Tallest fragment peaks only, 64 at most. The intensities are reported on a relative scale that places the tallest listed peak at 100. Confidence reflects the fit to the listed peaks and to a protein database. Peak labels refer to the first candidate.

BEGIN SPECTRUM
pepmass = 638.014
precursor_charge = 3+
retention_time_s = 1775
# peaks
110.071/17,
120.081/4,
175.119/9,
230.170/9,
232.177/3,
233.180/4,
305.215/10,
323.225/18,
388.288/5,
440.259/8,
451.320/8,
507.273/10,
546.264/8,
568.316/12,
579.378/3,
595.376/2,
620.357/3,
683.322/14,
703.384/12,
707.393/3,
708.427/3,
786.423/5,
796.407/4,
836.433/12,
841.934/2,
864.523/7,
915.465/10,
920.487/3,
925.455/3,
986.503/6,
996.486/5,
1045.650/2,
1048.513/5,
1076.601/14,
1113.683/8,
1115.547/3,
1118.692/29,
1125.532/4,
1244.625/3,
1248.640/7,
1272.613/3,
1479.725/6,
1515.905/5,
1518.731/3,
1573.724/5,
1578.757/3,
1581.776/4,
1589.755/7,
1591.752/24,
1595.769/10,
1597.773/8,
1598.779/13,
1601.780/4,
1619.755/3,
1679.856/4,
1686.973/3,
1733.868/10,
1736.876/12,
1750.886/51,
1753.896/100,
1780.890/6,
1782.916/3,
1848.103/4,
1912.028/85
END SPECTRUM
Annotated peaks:
451.320  y1 +K[TMTpro]
579.378  y2 +Q
708.427  y3 +E
864.523  y4 +R
1076.601  y6 +PD
703.384  y9(2+) +ISE
507.273  b2 +[TMTpro]-SD
620.357  b3 +I
707.393  b4 +S
836.433  b5 +E
1048.513  b7 +PD
1912.028  parent
305.215  intact tag
Possible sequences:
- [TMTpro]-SDISEPDREQK[TMTpro], fairly confident
Molecular formula: C68[13C]14H136N18[15N]4O29
Calculated monoisotopic mass: 1911.0195 Da
Intensity explained: 26%
Cleavages seen: 8 of 10
Source protein: THO complex subunit 2 (Thoc2, A0A0G2K8V3)
Position in protein: 1398-1408
Neutral mass: 1911.020 Da

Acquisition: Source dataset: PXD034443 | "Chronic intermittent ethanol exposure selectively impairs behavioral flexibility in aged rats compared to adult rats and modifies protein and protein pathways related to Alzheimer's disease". The sample was taken from Rattus norvegicus. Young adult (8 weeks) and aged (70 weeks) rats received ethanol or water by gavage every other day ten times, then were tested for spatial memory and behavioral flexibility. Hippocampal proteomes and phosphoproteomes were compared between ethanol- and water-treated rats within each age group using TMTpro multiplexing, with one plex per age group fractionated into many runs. Conditions of this sample: material: hippocampus; time: aged (70 weeks old at start); tmt mix: ethanol gavage and water gavage rats; fraction: 13. Digestion: trypsin. Run on Q Exactive HF.